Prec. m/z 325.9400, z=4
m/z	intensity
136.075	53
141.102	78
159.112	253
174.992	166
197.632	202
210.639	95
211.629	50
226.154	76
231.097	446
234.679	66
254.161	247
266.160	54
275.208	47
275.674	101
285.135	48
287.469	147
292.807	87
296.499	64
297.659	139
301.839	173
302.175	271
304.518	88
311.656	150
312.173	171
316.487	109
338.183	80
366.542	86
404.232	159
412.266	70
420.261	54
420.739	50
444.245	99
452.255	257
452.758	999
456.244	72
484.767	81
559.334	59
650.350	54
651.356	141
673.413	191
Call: SVKEQGLFHKK [0.90]
Mods: none | Elemental formula: C59H97N17O16 | Precursor mass error: +0.7 ppm | Cleavages seen: 4 of 10 | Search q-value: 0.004 | Organism: Homo sapiens | Observed mass: 1299.731 Da | Residues the ladder does not order: S1-E4, Q5-L7
What each peak is:
136.075	53	?
141.102	78	?
159.112	253	a2
174.992	166	?
197.632	202	?
210.639	95	?
211.629	50	?
226.154	76	?
231.097	446	?
234.679	66	?
254.161	247	?
266.160	54	?
275.208	47	y2
275.674	101	?
285.135	48	?
287.469	147	?
292.807	87	?
296.499	64	?
297.659	139	?
301.839	173	?
302.175	271	?
304.518	88	?
311.656	150	?
312.173	171	?
316.487	109	?
338.183	80	?
366.542	86	?
404.232	159	?
412.266	70	y3
420.261	54	?
420.739	50	y7-NH3²⁺
444.245	99	b4
452.255	257	?
452.758	999	?
456.244	72	?
484.767	81	y8-H2O²⁺
559.334	59	y4
650.350	54	?
651.356	141	?
673.413	191	?

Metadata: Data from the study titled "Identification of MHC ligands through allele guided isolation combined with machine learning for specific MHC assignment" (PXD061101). Sample species: Homo sapiens. Sample details: strain: LP-1; material: cell line MHC class I immunopeptides; extract: sequential acetonitrile elution (mix). The workflow contained no protease digestion step. Instrument: Q Exactive, HCD.